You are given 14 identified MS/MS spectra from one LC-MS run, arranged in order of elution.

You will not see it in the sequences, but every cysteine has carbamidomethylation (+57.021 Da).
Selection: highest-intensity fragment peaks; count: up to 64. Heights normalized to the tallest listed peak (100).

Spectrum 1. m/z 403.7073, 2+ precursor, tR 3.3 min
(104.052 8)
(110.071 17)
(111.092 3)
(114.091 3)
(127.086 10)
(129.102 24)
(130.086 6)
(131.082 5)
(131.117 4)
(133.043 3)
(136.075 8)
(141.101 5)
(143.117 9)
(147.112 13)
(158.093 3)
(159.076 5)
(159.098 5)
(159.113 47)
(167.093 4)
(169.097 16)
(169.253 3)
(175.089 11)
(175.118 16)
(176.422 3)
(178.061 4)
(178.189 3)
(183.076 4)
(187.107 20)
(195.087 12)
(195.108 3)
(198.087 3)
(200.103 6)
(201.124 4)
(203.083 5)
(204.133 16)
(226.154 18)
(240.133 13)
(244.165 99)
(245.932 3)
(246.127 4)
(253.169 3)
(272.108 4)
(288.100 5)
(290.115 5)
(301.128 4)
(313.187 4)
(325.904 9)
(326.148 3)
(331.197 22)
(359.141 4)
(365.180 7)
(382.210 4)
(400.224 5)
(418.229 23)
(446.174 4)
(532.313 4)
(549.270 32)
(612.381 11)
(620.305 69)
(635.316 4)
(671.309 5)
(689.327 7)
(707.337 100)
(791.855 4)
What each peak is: y(1) +K = 147.112; y(2) +P = 244.165; y(3) +S = 331.197; y(4) +S = 418.229; y(5) +M = 549.270; y(6) +A = 620.305; y(7) +S = 707.337; b(2) +VS = 187.107; y(1)-H2O = 129.102; y(1)-NH3 = 130.086; y(2)-H2O = 226.154; y(3)-H2O = 313.187; y(7)-H2O = 689.327; b(2)-H2O = 169.097; b(3)-H2O = 240.133; a(2) = 159.113; int(SA-CO) = 131.082; int(SA) = 159.076; int(AM-CO) = 175.089; int(AM) = 203.083; int(SAM-H2O) = 272.108; int(SAM) = 290.115; imm M = 104.052
Peptide candidates: {"VSAMSSPK": "very strong"}
Modifications: none; Formula: C33H59N9O12S; Intensity explained: 70%

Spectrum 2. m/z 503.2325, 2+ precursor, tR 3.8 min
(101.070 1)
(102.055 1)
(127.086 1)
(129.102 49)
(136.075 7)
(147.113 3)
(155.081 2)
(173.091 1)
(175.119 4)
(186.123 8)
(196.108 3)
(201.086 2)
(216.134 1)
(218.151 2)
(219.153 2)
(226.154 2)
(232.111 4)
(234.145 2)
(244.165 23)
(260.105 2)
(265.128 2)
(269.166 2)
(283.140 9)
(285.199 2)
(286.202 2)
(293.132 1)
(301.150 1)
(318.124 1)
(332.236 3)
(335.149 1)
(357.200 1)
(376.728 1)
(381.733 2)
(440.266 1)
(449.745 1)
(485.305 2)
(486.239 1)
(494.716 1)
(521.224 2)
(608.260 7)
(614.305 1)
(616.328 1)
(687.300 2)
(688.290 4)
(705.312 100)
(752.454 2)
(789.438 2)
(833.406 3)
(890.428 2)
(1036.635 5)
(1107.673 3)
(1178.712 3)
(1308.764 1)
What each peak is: y(1) +R = 175.119; y(2) +C = 335.149; y(3) +W = 521.224; y(4) +S = 608.260; y(5) +P = 705.312; y(6) +K = 833.406; y(7) +G = 890.428; b(3) +DGK = 301.150; y(2)-NH3 = 318.124; y(5)-H2O = 687.300; y(5)-NH3 = 688.290; b(3)-H2O = 283.140; prec-NH3^2+ = 494.716; int(GK) = 186.123; int(KP) = 226.154
Peptide candidates: {"DGKPSWCR": "very strong"}
Modifications: only the fixed ones; Formula: C42H64N14O13S; Intensity explained: 50%

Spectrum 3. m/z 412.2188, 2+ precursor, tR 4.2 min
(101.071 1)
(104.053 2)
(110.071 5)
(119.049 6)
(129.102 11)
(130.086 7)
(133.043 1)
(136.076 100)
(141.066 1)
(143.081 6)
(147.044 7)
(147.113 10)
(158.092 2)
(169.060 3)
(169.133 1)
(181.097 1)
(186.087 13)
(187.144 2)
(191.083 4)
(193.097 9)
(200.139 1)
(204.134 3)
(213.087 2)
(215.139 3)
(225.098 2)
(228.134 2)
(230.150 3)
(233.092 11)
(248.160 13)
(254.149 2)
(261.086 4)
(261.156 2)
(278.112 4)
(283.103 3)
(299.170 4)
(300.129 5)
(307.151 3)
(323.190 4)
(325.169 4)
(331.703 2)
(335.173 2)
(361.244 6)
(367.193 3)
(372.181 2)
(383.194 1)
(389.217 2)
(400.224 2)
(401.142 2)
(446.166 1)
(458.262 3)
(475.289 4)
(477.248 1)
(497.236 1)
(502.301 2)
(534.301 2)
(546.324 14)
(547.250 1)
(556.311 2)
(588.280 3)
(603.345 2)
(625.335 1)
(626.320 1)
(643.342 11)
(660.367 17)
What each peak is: y(1) +K = 147.113; y(2) +T = 248.160; y(3) +L = 361.244; y(4) +N = 475.289; y(5) +A = 546.324; y(6) +N = 660.367; b(2) +YN = 278.112; y(1)-H2O = 129.102; y(1)-NH3 = 130.086; y(2)-H2O = 230.150; y(4)-NH3 = 458.262; y(6)-NH3 = 643.342; b(2)-NH3 = 261.086; b(4)-NH3 = 446.166; int(NA-CO) = 158.092; int(NA) = 186.087; int(LT-CO) = 187.144; int(NL-CO) = 200.139; int(LT) = 215.139; int(NL) = 228.134; int(ANL) = 299.170; int(NAN) = 300.129; imm Y = 136.076
Peptide candidates: {"YNANLTK": "very strong"}
Modifications: none; Formula: C36H58N10O12; Intensity explained: 67%

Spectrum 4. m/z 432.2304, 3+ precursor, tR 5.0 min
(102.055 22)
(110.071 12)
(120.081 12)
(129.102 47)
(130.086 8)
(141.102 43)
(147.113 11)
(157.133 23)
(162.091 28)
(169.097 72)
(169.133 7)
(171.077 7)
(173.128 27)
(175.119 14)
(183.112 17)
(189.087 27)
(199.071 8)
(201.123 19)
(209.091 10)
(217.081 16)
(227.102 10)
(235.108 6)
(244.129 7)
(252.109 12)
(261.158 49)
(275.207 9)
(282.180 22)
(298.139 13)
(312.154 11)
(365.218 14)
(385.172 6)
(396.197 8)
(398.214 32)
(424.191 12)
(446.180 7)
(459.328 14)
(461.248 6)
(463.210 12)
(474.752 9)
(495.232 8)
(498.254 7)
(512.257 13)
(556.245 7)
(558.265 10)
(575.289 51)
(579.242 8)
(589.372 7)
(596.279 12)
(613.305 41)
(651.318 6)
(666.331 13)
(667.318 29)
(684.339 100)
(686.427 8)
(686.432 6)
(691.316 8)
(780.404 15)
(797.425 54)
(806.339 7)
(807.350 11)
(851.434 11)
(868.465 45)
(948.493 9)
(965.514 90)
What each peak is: y(1) +K = 147.113; y(2) +N = 261.158; y(3) +H = 398.214; y(4) +N = 512.257; y(5) +T = 613.305; y(6) +A = 684.339; y(7) +I = 797.425; y(8) +A = 868.465; y(9) +P = 965.514; b(2) +LS = 201.123; b(5) +EPA = 498.254; y(1)-H2O = 129.102; y(1)-NH3 = 130.086; y(2)-NH3 = 244.129; y(4)-NH3 = 495.232; y(5)-NH3 = 596.279; y(6)-H2O = 666.331; y(6)-NH3 = 667.318; y(7)-NH3 = 780.404; y(8)-NH3 = 851.434; y(9)-NH3 = 948.493; y(9)-NH3^2+ = 474.752; b(2)-H2O = 183.112; b(3)-H2O = 312.154; a(2) = 173.128; int(PA-CO) = 141.102; int(PA) = 169.097; int(SE-CO) = 189.087; int(SE-H2O) = 199.071; int(EP-H2O) = 209.091; int(SE) = 217.081; int(EP) = 227.102; int(NH) = 252.109; int(PAI) = 282.180; int(EPA) = 298.139; int(SEPA) = 385.172; int(ATNH) = 424.191; imm E = 102.055; imm H = 110.071
Peptide candidates: {"LSEPAIATNHNK": "very strong"}
Modifications: none; Formula: C55H91N17O19; Intensity explained: 77%

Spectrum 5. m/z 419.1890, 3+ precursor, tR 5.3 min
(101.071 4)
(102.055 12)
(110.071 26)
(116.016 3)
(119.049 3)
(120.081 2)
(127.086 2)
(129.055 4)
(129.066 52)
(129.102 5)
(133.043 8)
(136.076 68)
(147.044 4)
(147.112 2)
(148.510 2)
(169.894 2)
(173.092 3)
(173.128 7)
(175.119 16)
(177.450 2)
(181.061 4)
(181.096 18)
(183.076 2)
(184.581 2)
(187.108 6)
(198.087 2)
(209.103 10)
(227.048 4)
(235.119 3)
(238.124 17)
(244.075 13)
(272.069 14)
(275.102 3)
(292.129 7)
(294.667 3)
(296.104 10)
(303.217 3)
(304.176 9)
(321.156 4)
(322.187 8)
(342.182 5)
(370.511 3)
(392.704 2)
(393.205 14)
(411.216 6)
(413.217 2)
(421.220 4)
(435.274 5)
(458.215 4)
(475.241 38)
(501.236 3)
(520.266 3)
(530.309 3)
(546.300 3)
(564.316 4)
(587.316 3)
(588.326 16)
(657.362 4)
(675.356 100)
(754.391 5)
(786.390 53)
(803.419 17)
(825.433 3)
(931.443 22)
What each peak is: y(1) +R = 175.119; y(3) +HY = 475.241; y(3)^2+ = 238.124; y(4) +L = 588.326; y(4)^2+ = 294.667; y(5) +S = 675.356; y(6) +Q = 803.419; y(2)-NH3 = 321.156; y(3)-NH3 = 458.215; y(6)-NH3 = 786.390; y(6)-H2O^2+ = 393.205; b(2)-H2O = 272.069; a(1) = 102.055; int(YQ) = 292.129; imm Q = 101.071; imm H = 110.071; imm C(cam) = 133.043; imm Y = 136.076
Peptide candidates: {"ECYQSLHYR": "very strong"}
Modifications: only the fixed ones; Formula: C54H78N16O17S; Intensity explained: 61%

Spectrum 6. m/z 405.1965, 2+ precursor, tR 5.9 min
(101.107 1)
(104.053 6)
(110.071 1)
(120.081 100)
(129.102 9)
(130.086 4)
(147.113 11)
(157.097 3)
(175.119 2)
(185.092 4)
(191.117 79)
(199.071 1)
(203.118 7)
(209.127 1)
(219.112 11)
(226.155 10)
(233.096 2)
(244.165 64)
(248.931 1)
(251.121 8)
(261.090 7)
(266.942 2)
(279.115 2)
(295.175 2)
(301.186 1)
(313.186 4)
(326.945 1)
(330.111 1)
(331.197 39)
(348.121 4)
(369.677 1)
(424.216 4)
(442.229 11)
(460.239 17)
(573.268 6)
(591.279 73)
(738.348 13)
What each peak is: y(1) +K = 147.113; y(2) +P = 244.165; y(3) +S = 331.197; y(4) +E = 460.239; y(5) +M = 591.279; y(6) +F = 738.348; y(6)^2+ = 369.677; b(2) +AF = 219.112; y(1)-H2O = 129.102; y(1)-NH3 = 130.086; y(2)-H2O = 226.155; y(3)-H2O = 313.186; y(4)-H2O = 442.229; y(5)-H2O = 573.268; a(2) = 191.117; int(SP-CO) = 157.097; int(SP) = 185.092; int(ME-CO) = 233.096; int(FM-CO) = 251.121; int(ME) = 261.090; int(FM) = 279.115; int(MES-H2O) = 330.111; int(MES) = 348.121; imm K = 101.107; imm M = 104.053; imm F = 120.081
Peptide candidates: {"AFMESPK": "very strong"}
Modifications: none; Formula: C36H56N8O11S; Intensity explained: 96%

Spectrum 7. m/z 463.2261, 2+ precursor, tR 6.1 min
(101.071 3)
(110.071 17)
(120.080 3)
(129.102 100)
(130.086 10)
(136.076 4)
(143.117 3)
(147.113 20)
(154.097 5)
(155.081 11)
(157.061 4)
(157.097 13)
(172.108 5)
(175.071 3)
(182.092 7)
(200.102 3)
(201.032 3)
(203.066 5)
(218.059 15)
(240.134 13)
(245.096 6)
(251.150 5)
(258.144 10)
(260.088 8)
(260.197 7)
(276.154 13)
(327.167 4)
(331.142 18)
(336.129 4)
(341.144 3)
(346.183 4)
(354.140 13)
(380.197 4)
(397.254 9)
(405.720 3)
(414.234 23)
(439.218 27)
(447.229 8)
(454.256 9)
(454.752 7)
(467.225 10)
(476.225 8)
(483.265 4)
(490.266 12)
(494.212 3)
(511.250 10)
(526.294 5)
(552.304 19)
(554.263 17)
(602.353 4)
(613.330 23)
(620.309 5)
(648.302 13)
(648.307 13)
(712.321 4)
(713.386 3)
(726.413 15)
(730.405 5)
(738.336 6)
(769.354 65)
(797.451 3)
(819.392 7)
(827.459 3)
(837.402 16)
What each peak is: y(1) +K = 147.113; y(2) +E = 276.154; y(3) +Y = 439.218; y(4) +L = 552.304; y(6) +GC = 769.354; b(2) +GV = 157.097; y(1)-NH3 = 130.086; y(2)-H2O = 258.144; a(2) = 129.102; int(GC) = 218.059; int(GCL) = 331.142; imm Y = 136.076
Peptide candidates: {"GVGCLYEK": "very strong"}
Modifications: only the fixed ones; Formula: C40H64N10O13S; Intensity explained: 44%

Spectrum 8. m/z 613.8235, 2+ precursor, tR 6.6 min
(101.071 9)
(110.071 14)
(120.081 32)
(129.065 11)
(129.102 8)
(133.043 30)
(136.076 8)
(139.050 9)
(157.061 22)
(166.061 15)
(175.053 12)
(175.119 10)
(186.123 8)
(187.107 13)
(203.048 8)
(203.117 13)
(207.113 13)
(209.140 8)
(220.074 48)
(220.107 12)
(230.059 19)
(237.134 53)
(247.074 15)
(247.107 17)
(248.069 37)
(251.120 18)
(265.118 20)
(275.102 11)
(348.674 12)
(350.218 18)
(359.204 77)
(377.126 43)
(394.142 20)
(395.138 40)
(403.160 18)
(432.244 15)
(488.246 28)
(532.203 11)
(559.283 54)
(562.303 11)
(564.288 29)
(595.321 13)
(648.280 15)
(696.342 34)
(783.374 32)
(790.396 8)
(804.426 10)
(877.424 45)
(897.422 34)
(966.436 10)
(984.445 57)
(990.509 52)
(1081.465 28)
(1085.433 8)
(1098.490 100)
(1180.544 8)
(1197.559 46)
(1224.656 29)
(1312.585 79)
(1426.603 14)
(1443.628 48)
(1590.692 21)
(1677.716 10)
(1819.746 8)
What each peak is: y(4) = 432.244; y(8) = 790.396; y(9) +S = 877.424; y(10) +I = 990.509; y(11)^2+ +H = 564.288; b(2) +VH = 237.134; b(3) +I = 350.218; y(1)-H2O = 129.102; a(2) = 209.140; imm H = 110.071
Peptide candidates: {"VHISGSVDGLDK": "strong"}
Modifications: none; Formula: C52H87N15O19; Intensity explained: 16%

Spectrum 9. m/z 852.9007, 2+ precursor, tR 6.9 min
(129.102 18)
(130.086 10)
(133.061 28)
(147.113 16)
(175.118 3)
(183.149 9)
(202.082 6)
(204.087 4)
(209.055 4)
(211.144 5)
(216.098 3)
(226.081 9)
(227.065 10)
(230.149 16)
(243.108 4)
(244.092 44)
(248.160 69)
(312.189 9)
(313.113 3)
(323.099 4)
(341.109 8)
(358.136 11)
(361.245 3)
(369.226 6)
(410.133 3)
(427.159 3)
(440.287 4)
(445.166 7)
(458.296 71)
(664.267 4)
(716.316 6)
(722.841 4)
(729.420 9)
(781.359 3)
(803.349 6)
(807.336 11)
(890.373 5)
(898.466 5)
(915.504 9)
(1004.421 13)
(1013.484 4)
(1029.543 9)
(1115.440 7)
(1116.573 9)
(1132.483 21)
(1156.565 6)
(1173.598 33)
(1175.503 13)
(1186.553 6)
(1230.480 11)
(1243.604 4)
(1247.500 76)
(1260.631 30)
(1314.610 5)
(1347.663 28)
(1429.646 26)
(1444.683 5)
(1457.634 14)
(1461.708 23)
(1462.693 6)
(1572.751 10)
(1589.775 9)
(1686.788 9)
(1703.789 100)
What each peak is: y(1) +K = 147.113; y(2) +T = 248.160; y(3) +I = 361.245; y(4) +P = 458.296; y(6) +RD = 729.420; y(7) +W = 915.504; y(8) +N = 1029.543; y(9) +S = 1116.573; y(10) +G = 1173.598; y(11) +S = 1260.631; y(12) +S = 1347.663; y(13) +N = 1461.708; y(14) +Q = 1589.775; b(2) +DQ = 244.092; b(3) +N = 358.136; b(4) +S = 445.166; b(10) = 1132.483; b(11) +D = 1247.500; b(13) +PI = 1457.634; y(1)-H2O = 129.102; y(1)-NH3 = 130.086; y(2)-H2O = 230.149; y(4)-H2O = 440.287; y(10)-NH3 = 1156.565; y(11)-NH3 = 1243.604; y(13)-NH3 = 1444.683; y(13)-NH3^2+ = 722.841; y(14)-NH3 = 1572.751; b(2)-H2O = 226.081; b(2)-NH3 = 227.065; b(3)-NH3 = 341.109; b(4)-H2O = 427.159; b(10)-NH3 = 1115.440; b(11)-NH3 = 1230.480; b(12)-NH3^2+ = 664.267; a(2) = 216.098; a(13) = 1429.646; int(PI-CO) = 183.149; int(NS) = 202.082; int(PI) = 211.144; int(QN) = 243.108; int(PIT) = 312.189
Peptide candidates: {"DQNSSGSNWRDPITK": "very strong"}
Modifications: none; Formula: C70H109N23O27; Intensity explained: 73%

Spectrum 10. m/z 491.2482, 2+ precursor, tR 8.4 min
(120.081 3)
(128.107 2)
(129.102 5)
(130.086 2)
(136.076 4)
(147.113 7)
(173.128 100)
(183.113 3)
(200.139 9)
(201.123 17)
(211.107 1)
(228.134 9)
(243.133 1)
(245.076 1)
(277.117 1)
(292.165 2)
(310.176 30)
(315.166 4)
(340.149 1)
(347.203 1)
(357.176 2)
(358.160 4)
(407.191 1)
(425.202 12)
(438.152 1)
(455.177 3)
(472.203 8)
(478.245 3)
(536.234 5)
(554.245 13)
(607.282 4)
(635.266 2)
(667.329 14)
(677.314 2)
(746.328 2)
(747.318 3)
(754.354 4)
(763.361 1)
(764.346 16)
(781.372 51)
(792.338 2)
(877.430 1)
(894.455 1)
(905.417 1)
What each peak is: y(1) +K = 147.113; y(2) +Y = 310.176; y(3) +D = 425.202; y(4) +E = 554.245; y(5) +L = 667.329; y(6) +N = 781.372; y(7) +L = 894.455; b(2) +SL = 201.123; b(3) +N = 315.166; y(1)-H2O = 129.102; y(1)-NH3 = 130.086; y(2)-H2O = 292.165; y(3)-H2O = 407.191; y(4)-H2O = 536.234; y(6)-H2O = 763.361; y(6)-NH3 = 764.346; y(7)-NH3 = 877.430; b(2)-H2O = 183.113; a(2) = 173.128; int(LN-CO) = 200.139; int(LN) = 228.134; int(LE) = 243.133; int(ED) = 245.076; int(LED-H2O) = 340.149; int(NLE) = 357.176; int(LED) = 358.160; int(NLED) = 472.203; imm Y = 136.076
Peptide candidates: {"SLNLEDYK": "very strong"}
Modifications: none; Formula: C43H68N10O16; Intensity explained: 90%

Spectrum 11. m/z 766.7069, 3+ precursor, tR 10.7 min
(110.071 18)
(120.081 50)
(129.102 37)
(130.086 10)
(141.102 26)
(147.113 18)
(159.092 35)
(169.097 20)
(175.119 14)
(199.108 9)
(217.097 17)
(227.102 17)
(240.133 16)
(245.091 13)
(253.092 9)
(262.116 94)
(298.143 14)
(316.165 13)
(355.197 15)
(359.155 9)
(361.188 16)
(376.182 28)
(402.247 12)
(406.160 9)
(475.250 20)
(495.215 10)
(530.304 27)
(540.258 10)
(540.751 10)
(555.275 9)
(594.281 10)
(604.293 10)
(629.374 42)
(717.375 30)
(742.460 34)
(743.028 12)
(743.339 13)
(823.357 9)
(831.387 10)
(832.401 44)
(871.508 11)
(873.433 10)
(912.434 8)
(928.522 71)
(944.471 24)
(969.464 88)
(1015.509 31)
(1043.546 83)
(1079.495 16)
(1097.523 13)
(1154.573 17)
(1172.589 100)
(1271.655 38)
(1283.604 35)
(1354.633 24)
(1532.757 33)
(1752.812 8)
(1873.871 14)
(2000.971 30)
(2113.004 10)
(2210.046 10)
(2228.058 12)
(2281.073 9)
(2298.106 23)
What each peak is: y(1) +K = 147.113; y(3) +ND = 376.182; y(4) +V = 475.250; y(5) +E = 604.293; y(6) +L = 717.375; y(7) +D = 832.401; y(8) +H = 969.464; y(9) +Q = 1097.523; y(10) +W = 1283.604; y(11) +A = 1354.633; y(16) = 2000.971; y(18)^3+ +PE = 743.028; b(2) +AP = 169.097; b(3) +E = 298.143; b(5) +KE = 555.275; b(7) +EF = 831.387; b(8) +L = 944.471; b(9) +A = 1015.509; b(15)^2+ = 912.434; y(1)-H2O = 129.102; y(1)-NH3 = 130.086; y(3)-NH3 = 359.155; y(9)-H2O^2+ = 540.258; y(9)-NH3^2+ = 540.751; y(18)-NH3 = 2210.046; a(2) = 141.102; prec = 2298.106; int(PE-CO) = 199.108; int(PE) = 227.102; int(HD) = 253.092; int(PEK) = 355.197; int(EEF) = 406.160; imm H = 110.071; imm F = 120.081; imm W = 159.092
Peptide candidates: {"APEKEEFLAWQHDLEVNDK": "very strong"}
Modifications: none; Formula: C103H152N26O34; Intensity explained: 50%

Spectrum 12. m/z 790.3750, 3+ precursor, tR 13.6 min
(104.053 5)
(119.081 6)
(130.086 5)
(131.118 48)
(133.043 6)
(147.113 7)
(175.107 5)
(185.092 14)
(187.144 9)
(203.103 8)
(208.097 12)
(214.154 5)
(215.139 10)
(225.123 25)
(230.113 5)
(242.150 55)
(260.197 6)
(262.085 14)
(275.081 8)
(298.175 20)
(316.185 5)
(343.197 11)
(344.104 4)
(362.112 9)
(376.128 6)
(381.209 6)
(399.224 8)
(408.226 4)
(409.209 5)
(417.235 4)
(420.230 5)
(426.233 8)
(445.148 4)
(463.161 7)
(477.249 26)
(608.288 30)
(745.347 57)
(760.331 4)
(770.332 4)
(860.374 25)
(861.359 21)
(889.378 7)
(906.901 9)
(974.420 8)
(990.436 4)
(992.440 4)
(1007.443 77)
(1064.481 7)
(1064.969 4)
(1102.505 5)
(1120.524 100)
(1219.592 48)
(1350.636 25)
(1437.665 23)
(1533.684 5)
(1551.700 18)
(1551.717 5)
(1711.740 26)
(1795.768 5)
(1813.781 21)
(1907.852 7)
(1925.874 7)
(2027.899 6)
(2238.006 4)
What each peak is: y(1) +K = 147.113; y(2) +L = 260.197; y(3) +C = 420.230; y(4) +G = 477.249; y(5) +M = 608.288; y(6) +H = 745.347; y(7) +D = 860.374; y(8) +F = 1007.443; y(9) +L = 1120.524; y(10) +V = 1219.592; y(11) +M = 1350.636; y(12) +S = 1437.665; y(13) +N = 1551.717; y(14) +C = 1711.740; y(15)^2+ +T = 906.901; y(16) +L = 1925.874; y(18)^2+ +TT = 1064.481; b(2) +LQ = 242.150; b(3) +T = 343.197; y(1)-NH3 = 130.086; y(15)-NH3 = 1795.768; y(16)-H2O = 1907.852; y(19)-H2O = 2238.006; b(2)-NH3 = 225.123; b(4)-H2O = 426.233; a(2) = 214.154; int(TT-CO) = 175.107; int(TT-H2O) = 185.092; int(TL-CO) = 187.144; int(TT) = 203.103; int(TL) = 215.139; int(QT) = 230.113; int(TC) = 262.085; int(CN) = 275.081; int(TTL-H2O) = 298.175; int(TTL) = 316.185; int(CNS-H2O) = 344.104; int(CNS) = 362.112; int(TCN) = 376.128; int(TTLT) = 417.235; int(TCNS) = 463.161; imm M = 104.053; imm C(cam) = 133.043
Peptide candidates: {"LQTTLTCNSMVLFDHMGCLK": "very strong"}
Modifications: only the fixed ones; Formula: C100H165N27O31S4; Intensity explained: 79%

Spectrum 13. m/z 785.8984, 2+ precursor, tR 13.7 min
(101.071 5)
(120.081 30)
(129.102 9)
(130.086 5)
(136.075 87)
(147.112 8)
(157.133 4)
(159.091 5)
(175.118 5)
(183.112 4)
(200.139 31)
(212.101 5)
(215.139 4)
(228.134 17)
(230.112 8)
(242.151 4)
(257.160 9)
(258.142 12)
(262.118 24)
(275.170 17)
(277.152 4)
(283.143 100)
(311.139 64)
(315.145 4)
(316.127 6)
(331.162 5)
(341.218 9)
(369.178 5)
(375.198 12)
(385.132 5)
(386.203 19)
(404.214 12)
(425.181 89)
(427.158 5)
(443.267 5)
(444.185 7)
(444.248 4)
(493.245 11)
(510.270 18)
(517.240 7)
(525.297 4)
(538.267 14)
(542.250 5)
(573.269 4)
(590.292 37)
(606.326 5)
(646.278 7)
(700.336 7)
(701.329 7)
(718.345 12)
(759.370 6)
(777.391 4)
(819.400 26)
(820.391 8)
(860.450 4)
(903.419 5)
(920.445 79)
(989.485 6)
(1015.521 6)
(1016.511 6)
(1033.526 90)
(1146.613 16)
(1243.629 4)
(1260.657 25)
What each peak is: y(1) +K = 147.112; y(2) +Q = 275.170; y(3) +E = 404.214; y(4) +W = 590.292; y(5) +Q = 718.345; y(6) +T = 819.400; y(7) +T = 920.445; y(8) +L = 1033.526; y(9) +I = 1146.613; y(10) +N = 1260.657; b(2) +YF = 311.139; b(3) +N = 425.181; b(4) +I = 538.267; y(1)-H2O = 129.102; y(1)-NH3 = 130.086; y(2)-H2O = 257.160; y(2)-NH3 = 258.142; y(3)-H2O = 386.203; y(4)-NH3 = 573.269; y(5)-H2O = 700.336; y(5)-NH3 = 701.329; y(7)-NH3 = 903.419; y(8)-H2O = 1015.521; y(8)-NH3 = 1016.511; y(10)-NH3 = 1243.629; a(2) = 283.143; a(4) = 510.270; prec-NH3^2+ = 777.391; int(NI-CO) = 200.139; int(TQ-H2O) = 212.101; int(LT) = 215.139; int(NI) = 228.134; int(TQ) = 230.112; int(FN) = 262.118; int(QW) = 315.145; int(WE) = 316.127; int(TTQ) = 331.162; int(NIL) = 341.218; int(QWE) = 444.185; int(LTTQ) = 444.248; int(TTQW) = 517.240; imm Q = 101.071; imm F = 120.081; imm Y = 136.075; imm W = 159.091
Peptide candidates: {"YFNILTTQWEQK": "very strong"}
Modifications: none; Formula: C74H107N17O21; Intensity explained: 90%

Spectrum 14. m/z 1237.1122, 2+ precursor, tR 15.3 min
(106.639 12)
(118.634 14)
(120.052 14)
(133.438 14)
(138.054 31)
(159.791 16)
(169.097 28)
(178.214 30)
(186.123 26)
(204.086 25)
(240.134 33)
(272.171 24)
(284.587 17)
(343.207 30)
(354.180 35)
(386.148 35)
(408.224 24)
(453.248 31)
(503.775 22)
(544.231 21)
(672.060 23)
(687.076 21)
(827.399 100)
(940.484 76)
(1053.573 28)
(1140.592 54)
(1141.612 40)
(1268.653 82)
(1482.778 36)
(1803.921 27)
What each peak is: y(2) +PR = 272.171; y(3) +A = 343.207; y(9) = 827.399; y(10) +L = 940.484; y(11) +I = 1053.573; y(12) +S = 1140.592; y(13) +Q = 1268.653; y(15) +TI = 1482.778; y(18) +SSF = 1803.921; b(4) = 386.148; int(PA) = 169.097; int(PAA) = 240.134
Peptide candidates: {"GCPAAGGVSSFTIQSILGGGPSEAPR": "strong"}
Modifications: only the fixed ones; Formula: C105H169N31O36S; Intensity explained: 57%

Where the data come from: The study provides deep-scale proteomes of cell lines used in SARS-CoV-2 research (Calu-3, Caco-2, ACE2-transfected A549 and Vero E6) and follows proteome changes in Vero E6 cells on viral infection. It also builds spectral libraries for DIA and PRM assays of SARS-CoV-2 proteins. The sample was digested using trypsin. Run on Orbitrap Fusion Lumos.